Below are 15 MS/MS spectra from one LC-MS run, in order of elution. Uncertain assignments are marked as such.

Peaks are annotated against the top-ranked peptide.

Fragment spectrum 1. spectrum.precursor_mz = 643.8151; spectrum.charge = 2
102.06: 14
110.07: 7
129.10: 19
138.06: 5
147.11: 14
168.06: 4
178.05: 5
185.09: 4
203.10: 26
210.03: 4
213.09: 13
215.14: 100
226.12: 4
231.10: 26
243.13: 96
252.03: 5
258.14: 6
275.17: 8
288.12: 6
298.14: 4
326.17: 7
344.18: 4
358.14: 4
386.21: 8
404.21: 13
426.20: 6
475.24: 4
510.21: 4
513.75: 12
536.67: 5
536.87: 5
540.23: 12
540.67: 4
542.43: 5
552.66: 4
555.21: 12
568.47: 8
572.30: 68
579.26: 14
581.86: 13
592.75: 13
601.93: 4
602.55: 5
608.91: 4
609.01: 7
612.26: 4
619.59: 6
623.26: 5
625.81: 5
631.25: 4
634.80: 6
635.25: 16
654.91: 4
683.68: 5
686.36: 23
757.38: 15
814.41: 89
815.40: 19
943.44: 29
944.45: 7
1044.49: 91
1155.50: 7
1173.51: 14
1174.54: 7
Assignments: 147.11 = y1 +K | 275.17 = y2 +Q | 404.21 = y3 +E | 475.24 = y4 +A | 572.30 = y5 +P | 686.36 = y6 +N | 757.38 = y7 +A | 814.41 = y8 +G | 943.44 = y9 +E | 1044.49 = y10 +T | 243.13 = b2 +IE | 344.18 = b3 +T | 129.10 = y1-H2O | 258.14 = y2-NH3 | 386.21 = y3-H2O | 513.75 = y10-H2O++ | 326.17 = b3-H2O | 215.14 = a2 | 203.10 = internal ET-CO | 213.09 = internal ET-H2O | 231.10 = internal ET | 288.12 = internal TEG | 298.14 = internal PAE | 102.06 = immonium E
ID: IETEGANPAEQK - 99%
Modifications: none
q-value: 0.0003

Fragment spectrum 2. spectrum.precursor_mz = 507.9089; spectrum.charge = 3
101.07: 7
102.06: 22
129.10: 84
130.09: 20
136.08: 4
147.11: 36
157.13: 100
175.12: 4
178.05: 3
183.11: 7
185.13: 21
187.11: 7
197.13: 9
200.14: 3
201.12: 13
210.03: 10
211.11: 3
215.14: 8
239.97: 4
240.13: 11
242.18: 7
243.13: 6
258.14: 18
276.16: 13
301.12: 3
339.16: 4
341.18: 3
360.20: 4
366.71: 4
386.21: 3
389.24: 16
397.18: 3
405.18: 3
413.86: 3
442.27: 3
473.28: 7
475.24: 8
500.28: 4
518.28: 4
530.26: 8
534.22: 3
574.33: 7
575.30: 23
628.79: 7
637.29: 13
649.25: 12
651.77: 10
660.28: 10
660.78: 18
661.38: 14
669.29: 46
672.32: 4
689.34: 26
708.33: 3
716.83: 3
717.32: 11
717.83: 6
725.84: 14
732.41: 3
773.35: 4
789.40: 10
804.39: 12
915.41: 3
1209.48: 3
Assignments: 147.11 = y1 +K | 276.16 = y2 +E | 389.24 = y3 +L | 518.28 = y4 +E | 575.30 = y5 +G | 689.34 = y6 +N | 804.39 = y7 +D | 1209.48 = y10 +EM(ox)E | 669.29 = y11++ +K | 725.84 = y12++ +L | 185.13 = b2 +AL | 442.27 = b4 +KE | 129.10 = y1-H2O | 130.09 = y1-NH3 | 258.14 = y2-H2O | 500.28 = y4-H2O | 672.32 = y6-NH3 | 915.41 = y8-H2O | 660.28 = y11-H2O++ | 660.78 = y11-NH3++ | 716.83 = y12-H2O++ | 717.32 = y12-NH3++ | 157.13 = a2 | 242.18 = internal LK | 301.12 = internal NGE | 405.18 = internal KEM(ox) | 534.22 = internal KEM(ox)E | 102.06 = immonium E
ID: ALKEM(ox)EDNGELEK - 99%
Modifications: oxidation on M5
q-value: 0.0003

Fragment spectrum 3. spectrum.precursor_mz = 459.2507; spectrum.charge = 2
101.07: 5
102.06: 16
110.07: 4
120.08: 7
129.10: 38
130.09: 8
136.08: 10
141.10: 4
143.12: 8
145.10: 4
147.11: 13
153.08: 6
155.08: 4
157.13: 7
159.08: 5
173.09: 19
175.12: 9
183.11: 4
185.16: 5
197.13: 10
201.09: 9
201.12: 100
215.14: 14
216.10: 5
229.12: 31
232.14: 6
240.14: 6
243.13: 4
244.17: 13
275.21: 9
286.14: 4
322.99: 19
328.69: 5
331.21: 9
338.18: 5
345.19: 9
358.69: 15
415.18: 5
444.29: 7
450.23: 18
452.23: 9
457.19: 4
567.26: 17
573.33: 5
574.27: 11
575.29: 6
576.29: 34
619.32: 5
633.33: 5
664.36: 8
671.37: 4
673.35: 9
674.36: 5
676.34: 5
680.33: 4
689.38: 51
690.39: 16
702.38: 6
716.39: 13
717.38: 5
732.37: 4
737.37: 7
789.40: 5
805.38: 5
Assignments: 147.11 = y1 +K | 275.21 = y2 +K | 576.29 = y5 +GDE | 689.38 = y6 +L | 345.19 = y6++ | 229.12 = b2 +DI | 129.10 = y1-H2O | 130.09 = y1-NH3 | 671.37 = y6-H2O | 201.12 = a2 | 286.14 = internal LGD | 415.18 = internal LGDE | 102.06 = immonium E
ID: DILGDEKK - 90%
Modifications: none
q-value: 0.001

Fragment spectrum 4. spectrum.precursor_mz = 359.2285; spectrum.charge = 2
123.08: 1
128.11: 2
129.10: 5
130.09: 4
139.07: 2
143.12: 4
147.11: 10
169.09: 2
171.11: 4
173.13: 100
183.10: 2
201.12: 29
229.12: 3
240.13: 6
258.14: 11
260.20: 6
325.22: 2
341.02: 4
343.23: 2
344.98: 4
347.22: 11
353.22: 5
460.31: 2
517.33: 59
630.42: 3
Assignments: 147.11 = y1 +K | 260.20 = y2 +I | 347.22 = y3 +S | 460.31 = y4 +I | 517.33 = y5 +G | 630.42 = y6 +L | 201.12 = b2 +SL | 258.14 = b3 +G | 129.10 = y1-H2O | 130.09 = y1-NH3 | 240.13 = b3-H2O | 353.22 = b4-H2O | 173.13 = a2 | 143.12 = internal LG-CO | 171.11 = internal LG
ID: SLGISIK - 99%
Modifications: none
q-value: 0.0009

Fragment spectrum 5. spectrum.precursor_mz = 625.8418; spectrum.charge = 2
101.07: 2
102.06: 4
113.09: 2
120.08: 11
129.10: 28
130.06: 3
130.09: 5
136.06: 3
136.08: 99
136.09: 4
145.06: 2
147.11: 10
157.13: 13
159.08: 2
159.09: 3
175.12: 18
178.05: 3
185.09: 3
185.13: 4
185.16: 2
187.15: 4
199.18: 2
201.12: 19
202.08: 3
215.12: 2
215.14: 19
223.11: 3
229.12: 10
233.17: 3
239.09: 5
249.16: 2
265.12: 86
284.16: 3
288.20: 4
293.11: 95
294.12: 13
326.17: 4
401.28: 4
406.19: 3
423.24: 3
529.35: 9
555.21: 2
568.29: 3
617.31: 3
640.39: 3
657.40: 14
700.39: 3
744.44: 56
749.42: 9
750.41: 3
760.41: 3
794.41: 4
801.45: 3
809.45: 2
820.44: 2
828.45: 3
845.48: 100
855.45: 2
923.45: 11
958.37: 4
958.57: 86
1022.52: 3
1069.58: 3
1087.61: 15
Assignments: 175.12 = y1 +R | 288.20 = y2 +I | 401.28 = y3 +L | 529.35 = y4 +Q | 657.40 = y5 +Q | 744.44 = y6 +S | 845.48 = y7 +T | 423.24 = y7++ | 958.57 = y8 +I | 1087.61 = y9 +E | 293.11 = b2 +YE | 406.19 = b3 +I | 640.39 = y5-NH3 | 828.45 = y7-NH3 | 1069.58 = y9-H2O | 265.12 = a2 | 215.14 = internal IT | 101.07 = immonium Q | 102.06 = immonium E | 136.08 = immonium Y
ID: YEITSQQLIR - 99%
Modifications: none
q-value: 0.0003

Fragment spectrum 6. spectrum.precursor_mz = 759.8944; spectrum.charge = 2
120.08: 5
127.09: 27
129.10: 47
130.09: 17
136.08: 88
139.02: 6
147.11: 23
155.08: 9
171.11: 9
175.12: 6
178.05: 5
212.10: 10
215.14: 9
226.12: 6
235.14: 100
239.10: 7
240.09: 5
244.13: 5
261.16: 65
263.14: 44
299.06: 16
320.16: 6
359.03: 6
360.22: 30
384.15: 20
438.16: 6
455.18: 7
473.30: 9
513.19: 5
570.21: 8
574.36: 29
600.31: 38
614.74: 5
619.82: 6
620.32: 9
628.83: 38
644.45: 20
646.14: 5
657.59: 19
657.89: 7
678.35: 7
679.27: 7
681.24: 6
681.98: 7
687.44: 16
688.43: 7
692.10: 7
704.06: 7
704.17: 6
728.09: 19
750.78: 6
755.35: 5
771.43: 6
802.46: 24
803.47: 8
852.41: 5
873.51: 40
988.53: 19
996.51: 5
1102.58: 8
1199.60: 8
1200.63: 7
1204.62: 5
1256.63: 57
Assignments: 147.11 = y1 +K | 261.16 = y2 +N | 360.22 = y3 +V | 473.30 = y4 +L | 574.36 = y5 +T | 687.44 = y6 +I | 802.46 = y7 +D | 873.51 = y8 +A | 988.53 = y9 +D | 1102.58 = y10 +N | 1199.60 = y11 +P | 600.31 = y11++ | 1256.63 = y12 +G | 628.83 = y12++ | 678.35 = y13++ +V | 263.14 = b2 +YV | 320.16 = b3 +G | 129.10 = y1-H2O | 130.09 = y1-NH3 | 244.13 = y2-NH3 | 619.82 = y12-H2O++ | 620.32 = y12-NH3++ | 235.14 = a2 | 127.09 = internal GP-CO | 155.08 = internal GP | 212.10 = internal PN | 215.14 = internal IT | 384.15 = internal GPND | 513.19 = internal PNDAD | 136.08 = immonium Y
ID: YVGPNDADITLVNK - 99%
Modifications: none
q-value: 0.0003

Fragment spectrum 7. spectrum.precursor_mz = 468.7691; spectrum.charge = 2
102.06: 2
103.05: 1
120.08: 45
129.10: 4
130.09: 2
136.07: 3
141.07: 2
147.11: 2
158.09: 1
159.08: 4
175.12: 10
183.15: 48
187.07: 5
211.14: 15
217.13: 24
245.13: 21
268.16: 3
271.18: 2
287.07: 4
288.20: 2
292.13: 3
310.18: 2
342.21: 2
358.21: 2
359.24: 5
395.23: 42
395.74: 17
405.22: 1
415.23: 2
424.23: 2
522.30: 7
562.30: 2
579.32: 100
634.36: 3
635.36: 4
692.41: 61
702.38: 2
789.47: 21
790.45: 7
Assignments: 175.12 = y1 +R | 288.20 = y2 +L | 359.24 = y3 +A | 522.30 = y4 +Y | 579.32 = y5 +G | 692.41 = y6 +I | 789.47 = y7 +P | 395.23 = y7++ | 245.13 = b2 +FP | 358.21 = b3 +I | 415.23 = b4 +G | 158.09 = y1-NH3 | 271.18 = y2-NH3 | 342.21 = y3-NH3 | 562.30 = y5-NH3 | 217.13 = a2 | 183.15 = internal PI-CO | 211.14 = internal PI | 268.16 = internal PIG | 292.13 = internal GYA | 120.08 = immonium F | 136.07 = immonium Y
ID: FPIGYALR - 99%
Modifications: none
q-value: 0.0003

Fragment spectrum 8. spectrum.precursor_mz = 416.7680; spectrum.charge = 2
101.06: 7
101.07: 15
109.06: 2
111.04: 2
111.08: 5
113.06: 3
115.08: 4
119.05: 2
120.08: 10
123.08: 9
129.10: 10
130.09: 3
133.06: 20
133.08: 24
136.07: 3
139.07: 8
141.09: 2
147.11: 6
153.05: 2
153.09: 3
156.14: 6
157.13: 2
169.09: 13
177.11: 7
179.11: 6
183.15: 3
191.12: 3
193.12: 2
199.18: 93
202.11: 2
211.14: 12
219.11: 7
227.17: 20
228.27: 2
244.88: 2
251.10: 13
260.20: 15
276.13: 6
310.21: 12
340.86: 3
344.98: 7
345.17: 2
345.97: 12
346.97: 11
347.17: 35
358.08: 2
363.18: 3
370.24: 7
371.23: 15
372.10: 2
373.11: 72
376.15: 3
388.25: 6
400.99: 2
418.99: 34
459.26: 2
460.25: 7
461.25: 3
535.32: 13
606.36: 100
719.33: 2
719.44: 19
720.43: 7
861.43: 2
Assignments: 147.11 = y1 +K | 260.20 = y2 +L | 388.25 = y3 +Q | 535.32 = y4 +F | 606.36 = y5 +A | 719.44 = y6 +I | 227.17 = b2 +LI | 129.10 = y1-H2O | 130.09 = y1-NH3 | 370.24 = y3-H2O | 371.23 = y3-NH3 | 199.18 = a2 | 191.12 = internal AF-CO | 219.11 = internal AF | 276.13 = internal FQ | 347.17 = internal AFQ | 460.25 = internal IAFQ | 101.07 = immonium Q | 120.08 = immonium F
ID: LIAFQLK - 99%
Modifications: none
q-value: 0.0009

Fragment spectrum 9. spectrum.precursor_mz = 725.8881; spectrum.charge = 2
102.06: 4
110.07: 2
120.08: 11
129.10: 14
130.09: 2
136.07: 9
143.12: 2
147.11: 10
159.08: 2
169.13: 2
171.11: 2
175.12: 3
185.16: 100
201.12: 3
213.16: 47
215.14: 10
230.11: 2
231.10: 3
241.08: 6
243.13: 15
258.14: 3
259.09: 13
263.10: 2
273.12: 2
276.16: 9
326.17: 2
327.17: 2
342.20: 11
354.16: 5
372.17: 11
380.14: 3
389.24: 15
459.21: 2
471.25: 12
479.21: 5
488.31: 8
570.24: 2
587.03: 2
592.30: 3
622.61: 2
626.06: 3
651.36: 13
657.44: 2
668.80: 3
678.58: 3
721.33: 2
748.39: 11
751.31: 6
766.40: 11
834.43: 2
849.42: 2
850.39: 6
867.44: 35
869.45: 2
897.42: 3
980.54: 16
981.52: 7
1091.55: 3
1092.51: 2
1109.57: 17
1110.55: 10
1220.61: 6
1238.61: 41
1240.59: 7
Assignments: 147.11 = y1 +K | 276.16 = y2 +E | 389.24 = y3 +L | 488.31 = y4 +V | 651.36 = y5 +Y | 766.40 = y6 +D | 867.44 = y7 +T | 980.54 = y8 +I | 1109.57 = y9 +E | 1238.61 = y10 +E | 213.16 = b2 +VI | 342.20 = b3 +E | 471.25 = b4 +E | 129.10 = y1-H2O | 130.09 = y1-NH3 | 258.14 = y2-H2O | 748.39 = y6-H2O | 849.42 = y7-H2O | 1091.55 = y9-H2O | 1220.61 = y10-H2O | 185.16 = a2 | 215.14 = internal IT | 231.10 = internal EE-CO | 241.08 = internal EE-H2O | 243.13 = internal IE | 259.09 = internal EE | 354.16 = internal IEE-H2O | 372.17 = internal IEE | 380.14 = internal TDY | 459.21 = internal EITD | 102.06 = immonium E | 136.07 = immonium Y
ID: VIEEITDYVLEK - 99%
Modifications: none
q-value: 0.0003

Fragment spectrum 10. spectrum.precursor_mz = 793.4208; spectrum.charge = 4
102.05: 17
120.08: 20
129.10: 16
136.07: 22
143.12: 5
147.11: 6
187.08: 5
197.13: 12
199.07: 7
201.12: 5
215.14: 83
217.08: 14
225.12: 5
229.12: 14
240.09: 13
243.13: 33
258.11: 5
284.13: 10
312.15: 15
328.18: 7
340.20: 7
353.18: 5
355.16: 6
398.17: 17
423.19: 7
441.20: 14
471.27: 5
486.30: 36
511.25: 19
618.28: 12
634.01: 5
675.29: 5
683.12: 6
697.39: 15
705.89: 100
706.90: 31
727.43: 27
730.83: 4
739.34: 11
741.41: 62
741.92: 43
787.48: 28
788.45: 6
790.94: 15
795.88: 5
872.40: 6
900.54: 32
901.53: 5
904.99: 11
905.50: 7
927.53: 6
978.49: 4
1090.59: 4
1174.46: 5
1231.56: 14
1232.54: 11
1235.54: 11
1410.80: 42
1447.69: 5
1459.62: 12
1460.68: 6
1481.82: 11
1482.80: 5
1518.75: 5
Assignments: 147.11 = y1 +K | 486.30 = y4 +PNK | 787.48 = y7 +STL | 900.54 = y8 +L | 1410.80 = y13 | 705.89 = y13++ | 1481.82 = y14 +A | 741.41 = y14++ | 790.94 = y15++ +V | 904.99 = y17++ +DL | 243.13 = b2 +EL | 739.34 = b13++ | 795.88 = b14++ +L | 129.10 = y1-H2O | 697.39 = y13-NH3++ | 225.12 = b2-H2O | 312.15 = b3-H2O | 441.20 = b4-H2O | 675.29 = b6-H2O | 1231.56 = b11-H2O | 1232.54 = b11-NH3 | 1460.68 = b13-NH3 | 730.83 = b13-NH3++ | 102.05 = a1 | 215.14 = a2 | 199.07 = internal SE-H2O | 201.12 = internal LS | 217.08 = internal SE | 229.12 = internal ID | 328.18 = internal DLV | 340.20 = internal PNK | 355.16 = internal APGE | 398.17 = internal PGEN | 511.25 = internal PGENI | 120.08 = immonium F
ID: ELSEFSNANKEIDLVAPGENILSTLPNKK - 90%
Modifications: none
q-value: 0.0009

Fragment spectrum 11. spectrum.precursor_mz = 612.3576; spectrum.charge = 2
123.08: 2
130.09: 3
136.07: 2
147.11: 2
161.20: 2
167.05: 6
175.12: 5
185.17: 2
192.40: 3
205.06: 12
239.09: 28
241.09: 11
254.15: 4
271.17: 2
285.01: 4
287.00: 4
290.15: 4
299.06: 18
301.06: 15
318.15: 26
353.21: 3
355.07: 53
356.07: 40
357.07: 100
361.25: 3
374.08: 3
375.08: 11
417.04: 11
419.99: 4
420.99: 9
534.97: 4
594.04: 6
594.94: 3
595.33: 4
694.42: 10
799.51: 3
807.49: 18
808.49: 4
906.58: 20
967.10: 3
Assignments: 147.11 = y1 +K | 361.25 = y3 +TI | 595.33 = y5 +SF | 694.42 = y6 +V | 807.49 = y7 +I | 906.58 = y8 +V | 205.06 = b2 +M(ox)G | 318.15 = b3 +L | 130.09 = y1-NH3 | 254.15 = b3-CH4SO | 290.15 = a3
ID: M(ox)GLVIVSFTIK - 99%
Modifications: oxidation on M1
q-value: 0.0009

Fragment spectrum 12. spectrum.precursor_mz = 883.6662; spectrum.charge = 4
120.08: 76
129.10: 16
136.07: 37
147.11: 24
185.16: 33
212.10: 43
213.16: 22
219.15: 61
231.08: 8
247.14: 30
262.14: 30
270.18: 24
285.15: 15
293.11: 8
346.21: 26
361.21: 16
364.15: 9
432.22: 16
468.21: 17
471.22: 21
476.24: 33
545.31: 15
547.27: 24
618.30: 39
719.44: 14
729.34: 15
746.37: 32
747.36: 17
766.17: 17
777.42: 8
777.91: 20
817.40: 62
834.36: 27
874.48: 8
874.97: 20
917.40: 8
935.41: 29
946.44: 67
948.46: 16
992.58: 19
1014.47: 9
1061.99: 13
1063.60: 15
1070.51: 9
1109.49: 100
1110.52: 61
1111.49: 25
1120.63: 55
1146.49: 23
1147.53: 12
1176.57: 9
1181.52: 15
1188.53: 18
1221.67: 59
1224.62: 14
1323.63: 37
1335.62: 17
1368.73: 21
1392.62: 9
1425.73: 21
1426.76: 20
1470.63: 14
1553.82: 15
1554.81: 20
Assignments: 147.11 = y1 +K | 262.14 = y2 +D | 361.21 = y3 +V | 476.24 = y4 +D | 547.27 = y5 +A | 618.30 = y6 +A | 746.37 = y7 +Q | 817.40 = y8 +A | 946.44 = y9 +E | 1109.49 = y10 +Y | 1323.63 = y12 +TL | 1070.51 = y20++ | 247.14 = b2 +FV | 1392.62 = b14 | 129.10 = y1-H2O | 729.34 = y7-NH3 | 1061.99 = y20-NH3++ | 219.15 = a2 | 212.10 = internal PN | 293.11 = internal YE | 364.15 = internal TFD | 471.22 = internal PSASGA | 120.08 = immonium F | 136.07 = immonium Y
ID: FVPSASGATFDTPNPATGETLM(ox)TLYEAQAADVDK - 90%
Modifications: oxidation on M22
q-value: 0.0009

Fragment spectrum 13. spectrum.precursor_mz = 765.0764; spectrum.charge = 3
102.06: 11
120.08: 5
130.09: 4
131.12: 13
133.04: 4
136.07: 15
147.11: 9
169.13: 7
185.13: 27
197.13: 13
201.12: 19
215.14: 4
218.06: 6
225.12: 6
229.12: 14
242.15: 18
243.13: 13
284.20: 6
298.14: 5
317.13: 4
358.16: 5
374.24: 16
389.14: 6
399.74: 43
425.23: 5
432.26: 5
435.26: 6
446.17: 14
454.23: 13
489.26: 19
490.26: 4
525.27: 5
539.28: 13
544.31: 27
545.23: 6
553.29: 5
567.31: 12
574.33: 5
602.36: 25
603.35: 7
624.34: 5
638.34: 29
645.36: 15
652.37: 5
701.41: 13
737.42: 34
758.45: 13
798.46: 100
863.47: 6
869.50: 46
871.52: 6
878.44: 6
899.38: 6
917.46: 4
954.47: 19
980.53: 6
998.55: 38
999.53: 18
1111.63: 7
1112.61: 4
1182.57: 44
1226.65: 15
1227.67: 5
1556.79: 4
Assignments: 147.11 = y1 +K | 374.24 = y3 +NL | 489.26 = y4 +D | 602.36 = y5 +I | 701.41 = y6 +V | 798.46 = y7 +P | 399.74 = y7++ | 869.50 = y8 +A | 435.26 = y8++ | 998.55 = y9 +E | 1111.63 = y10 +I | 1226.65 = y11 +D | 1556.79 = y14 +GC(cam)I | 185.13 = b2 +IA | 284.20 = b3 +V | 567.31 = b6 +GPE | 638.34 = b7 +A | 737.42 = b8 +V | 954.47 = b10 +GC(cam) | 1182.57 = b12 +ID | 130.09 = y1-NH3 | 980.53 = y9-H2O | 169.13 = internal PV-CO | 197.13 = internal PV | 201.12 = internal ID-CO | 215.14 = internal IE-CO | 218.06 = internal GC(cam) | 225.12 = internal IE-H2O | 229.12 = internal ID | 243.13 = internal IE | 298.14 = internal PEA | 317.13 = internal VGC(cam) | 389.14 = internal C(cam)ID | 425.23 = internal PVID | 454.23 = internal PEAVG | 539.28 = internal PVIDN | 102.06 = immonium E | 133.04 = immonium C(cam)
ID: IAVGPEAVGC(cam)IDIEAPVIDNLK - 99%
Modifications: carbamidomethylation on C10
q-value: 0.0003

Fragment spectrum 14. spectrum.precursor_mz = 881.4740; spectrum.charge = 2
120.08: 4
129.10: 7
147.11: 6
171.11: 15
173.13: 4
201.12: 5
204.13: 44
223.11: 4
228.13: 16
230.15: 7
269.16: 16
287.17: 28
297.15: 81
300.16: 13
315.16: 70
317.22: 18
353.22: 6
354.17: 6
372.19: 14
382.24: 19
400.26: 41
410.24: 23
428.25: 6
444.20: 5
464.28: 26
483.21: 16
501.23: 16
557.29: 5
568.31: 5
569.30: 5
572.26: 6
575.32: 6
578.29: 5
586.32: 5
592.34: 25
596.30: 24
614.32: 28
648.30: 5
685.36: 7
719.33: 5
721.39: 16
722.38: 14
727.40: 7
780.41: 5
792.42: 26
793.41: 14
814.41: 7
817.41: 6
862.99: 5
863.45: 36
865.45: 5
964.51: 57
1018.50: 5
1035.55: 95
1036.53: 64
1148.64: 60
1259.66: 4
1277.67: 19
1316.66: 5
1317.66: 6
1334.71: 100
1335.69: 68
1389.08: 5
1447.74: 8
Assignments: 147.11 = y1 +K | 204.13 = y2 +G | 317.22 = y3 +L | 464.28 = y4 +F | 592.34 = y5 +Q | 721.39 = y6 +E | 792.42 = y7 +A | 863.45 = y8 +A | 964.51 = y9 +T | 1035.55 = y10 +A | 1148.64 = y11 +I | 1277.67 = y12 +E | 1334.71 = y13 +G | 171.11 = b2 +IG | 228.13 = b3 +G | 315.16 = b4 +S | 428.25 = b5 +I | 614.32 = b7 +GE | 727.40 = b8 +I | 129.10 = y1-H2O | 575.32 = y5-NH3 | 1259.66 = y12-H2O | 1317.66 = y13-NH3 | 297.15 = b4-H2O | 410.24 = b5-H2O | 596.30 = b7-H2O | 780.41 = b9-H2O | 287.17 = a4 | 400.26 = a5 | 586.32 = a7 | 173.13 = internal SI-CO | 201.12 = internal SI | 300.16 = internal IGE | 120.08 = immonium F
ID: IGGSIGEIATAAEQFLGK - 99%
Modifications: none
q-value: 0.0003

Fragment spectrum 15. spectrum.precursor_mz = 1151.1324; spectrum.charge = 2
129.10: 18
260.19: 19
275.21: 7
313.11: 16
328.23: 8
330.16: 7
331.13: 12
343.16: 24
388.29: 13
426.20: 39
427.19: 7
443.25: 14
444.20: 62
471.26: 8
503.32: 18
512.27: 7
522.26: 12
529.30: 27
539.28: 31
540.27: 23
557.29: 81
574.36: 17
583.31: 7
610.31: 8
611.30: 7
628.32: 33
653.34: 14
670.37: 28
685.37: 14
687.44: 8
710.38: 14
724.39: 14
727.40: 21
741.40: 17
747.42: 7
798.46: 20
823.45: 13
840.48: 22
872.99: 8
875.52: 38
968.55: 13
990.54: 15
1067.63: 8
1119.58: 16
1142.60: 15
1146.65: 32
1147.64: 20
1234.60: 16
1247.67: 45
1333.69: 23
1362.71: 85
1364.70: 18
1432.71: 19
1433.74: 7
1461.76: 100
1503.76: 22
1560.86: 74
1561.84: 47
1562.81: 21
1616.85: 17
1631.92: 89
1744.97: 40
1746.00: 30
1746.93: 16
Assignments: no ion series assigned
ID: unidentified

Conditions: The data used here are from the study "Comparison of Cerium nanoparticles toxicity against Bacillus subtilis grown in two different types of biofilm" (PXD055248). Taxon: Bacillus subtilis. The study compares the proteome of Bacillus subtilis grown in two biofilm modes, pellicle biofilm and swarming, and the bacterial response to cerium oxide and SiO2 nanoparticles at high and low concentrations in each mode. Shotgun proteomics was used to find differences linked to growth mode, such as sporulation, and to nanoparticle exposure, such as iron homeostasis. Protease for the digest: trypsin. Instrument = Q Exactive.